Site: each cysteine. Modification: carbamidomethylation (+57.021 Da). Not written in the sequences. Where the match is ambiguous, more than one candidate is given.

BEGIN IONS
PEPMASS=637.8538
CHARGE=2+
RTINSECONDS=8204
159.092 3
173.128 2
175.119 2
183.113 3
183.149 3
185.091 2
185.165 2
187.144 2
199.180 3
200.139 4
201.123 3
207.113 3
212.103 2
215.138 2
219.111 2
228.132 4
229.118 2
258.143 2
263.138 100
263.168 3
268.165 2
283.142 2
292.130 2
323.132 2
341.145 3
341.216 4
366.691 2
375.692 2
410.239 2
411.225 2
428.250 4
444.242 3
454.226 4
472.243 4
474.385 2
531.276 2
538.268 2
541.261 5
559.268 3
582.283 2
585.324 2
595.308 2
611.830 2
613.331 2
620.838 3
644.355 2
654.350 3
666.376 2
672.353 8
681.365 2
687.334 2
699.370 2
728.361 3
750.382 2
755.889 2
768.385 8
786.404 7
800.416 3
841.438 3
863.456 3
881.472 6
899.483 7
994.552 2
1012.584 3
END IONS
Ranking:
#1 QVISPSSSLIPF - 99%
Mods: none; Monoisotopic mass: 1273.6918 Da; Precursor mass error: +1.0 ppm; Bond coverage: 7 of 11; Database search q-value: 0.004
Fragment assignments: {"int(IS-CO)": 173.128, "int(IS-H2O)": 183.113, "int(SP)": 185.091, "a2+": 200.139, "int(IS)": 201.123, "b2+": 228.132, "y2+": 263.138, "b3+": 341.216, "b4-H2O+": 410.239, "b4-NH3+": 411.225, "b4+": 428.250, "int(PSSSL)": 472.243, "int(PSSSLI)": 585.324, "b6-NH3+": 595.308, "b7-H2O+": 681.365, "b7+": 699.370, "b8-H2O+": 768.385, "b8+": 786.404, "b9-H2O+": 881.472, "b9+": 899.483, "b10-H2O+": 994.552, "b10+": 1012.584}

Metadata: Material from Aquifex aeolicus was analysed. The protease used was trypsin. The instrument in this experiment was Q Exactive; ions were fragmented by HCD.